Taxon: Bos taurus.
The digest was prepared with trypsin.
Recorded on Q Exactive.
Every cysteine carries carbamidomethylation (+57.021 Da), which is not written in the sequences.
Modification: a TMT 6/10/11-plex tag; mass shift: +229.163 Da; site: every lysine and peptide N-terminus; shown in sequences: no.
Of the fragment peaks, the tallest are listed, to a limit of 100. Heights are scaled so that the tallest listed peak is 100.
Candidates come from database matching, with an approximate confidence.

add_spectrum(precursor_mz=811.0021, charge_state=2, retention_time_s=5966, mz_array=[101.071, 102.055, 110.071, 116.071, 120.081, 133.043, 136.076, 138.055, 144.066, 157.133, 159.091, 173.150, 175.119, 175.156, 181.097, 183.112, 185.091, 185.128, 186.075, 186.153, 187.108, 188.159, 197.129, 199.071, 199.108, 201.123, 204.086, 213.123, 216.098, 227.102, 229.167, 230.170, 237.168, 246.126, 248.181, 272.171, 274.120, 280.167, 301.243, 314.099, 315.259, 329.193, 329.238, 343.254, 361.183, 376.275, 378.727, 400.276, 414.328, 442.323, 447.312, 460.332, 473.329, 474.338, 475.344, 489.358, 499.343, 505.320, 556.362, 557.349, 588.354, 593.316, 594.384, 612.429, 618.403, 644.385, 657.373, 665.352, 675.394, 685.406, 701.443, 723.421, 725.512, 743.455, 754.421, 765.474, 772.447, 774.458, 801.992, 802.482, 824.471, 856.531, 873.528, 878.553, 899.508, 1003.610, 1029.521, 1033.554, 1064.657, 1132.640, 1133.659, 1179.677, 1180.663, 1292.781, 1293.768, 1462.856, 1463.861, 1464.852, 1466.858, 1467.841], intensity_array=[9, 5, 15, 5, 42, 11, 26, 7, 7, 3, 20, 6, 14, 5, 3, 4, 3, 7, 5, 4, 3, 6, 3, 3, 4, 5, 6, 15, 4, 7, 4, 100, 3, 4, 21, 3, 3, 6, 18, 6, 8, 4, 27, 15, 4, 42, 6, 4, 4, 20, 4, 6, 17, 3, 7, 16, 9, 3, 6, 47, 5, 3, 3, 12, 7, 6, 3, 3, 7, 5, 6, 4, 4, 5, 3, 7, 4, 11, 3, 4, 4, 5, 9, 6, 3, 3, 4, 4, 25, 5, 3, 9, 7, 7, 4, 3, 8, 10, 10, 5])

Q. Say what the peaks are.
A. y1+ +K = 376.275, y2+ +L = 489.358, y3+ +E = 618.403, y4+ +F = 765.474, y5+ +L = 878.553, y7+ +SV = 1064.657, y8+ +N[+0.9840] = 1179.677, y9+ +L = 1292.781, b1+ +V = 329.238, b2+ +L = 442.323, b3+ +N[+0.9840] = 557.349, b4+ +S = 644.385, b5+ +V = 743.455, b6+ +L = 856.531, b7+ +F = 1003.610, b8+ +E = 1132.640, a1+ = 301.243, a2+ = 414.328, precursor-H2O++ = 801.992, precursor-NH3++ = 802.482, E immonium = 102.055, F immonium = 120.081, tag ion = 230.170

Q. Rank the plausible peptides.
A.
1. VLN[+0.9840]SVLFELK: 99%

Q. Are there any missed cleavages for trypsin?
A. Zero missed sites.

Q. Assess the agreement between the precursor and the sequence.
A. Computed m/z 811.0025, giving -0.5 ppm error.

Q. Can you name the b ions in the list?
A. b1, b2, b3, b4, b5, b6, b7 and b8.